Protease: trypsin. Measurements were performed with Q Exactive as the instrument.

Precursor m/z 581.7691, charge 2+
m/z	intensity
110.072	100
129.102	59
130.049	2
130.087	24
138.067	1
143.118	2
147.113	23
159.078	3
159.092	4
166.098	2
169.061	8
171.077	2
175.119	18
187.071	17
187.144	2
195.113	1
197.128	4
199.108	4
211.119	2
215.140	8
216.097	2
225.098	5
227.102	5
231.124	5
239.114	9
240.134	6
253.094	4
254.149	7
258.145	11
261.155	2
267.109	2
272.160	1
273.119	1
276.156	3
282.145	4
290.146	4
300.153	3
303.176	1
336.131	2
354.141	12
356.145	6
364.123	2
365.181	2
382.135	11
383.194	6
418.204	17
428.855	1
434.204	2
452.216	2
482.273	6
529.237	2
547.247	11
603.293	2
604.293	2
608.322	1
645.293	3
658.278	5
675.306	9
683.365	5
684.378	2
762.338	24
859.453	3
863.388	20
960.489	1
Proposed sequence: EGLTSQEGADR [99%]
Mods: none | Molecular formula: C45H75N15O21 | Calculated mass: 1161.5262 Da | Precursor error: -2.2 ppm | Matched intensity: 30% | Cleavages seen: 8 of 10 | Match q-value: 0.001 | Measured neutral mass: 1161.524 Da
Fragment annotation: 762.338: y7; 863.388: y8; 175.119: y1; 187.071: b2; 418.204: y4; 547.247: y5; 675.306: y6; 169.061: b2-H2O; 383.194: b4-H2O; 658.278: y6-NH3; 290.146: y2; 282.145: b3-H2O; 300.153: b3; 159.078: a2; 529.237: y5-H2O; 272.160: a3; 273.119: y2-NH3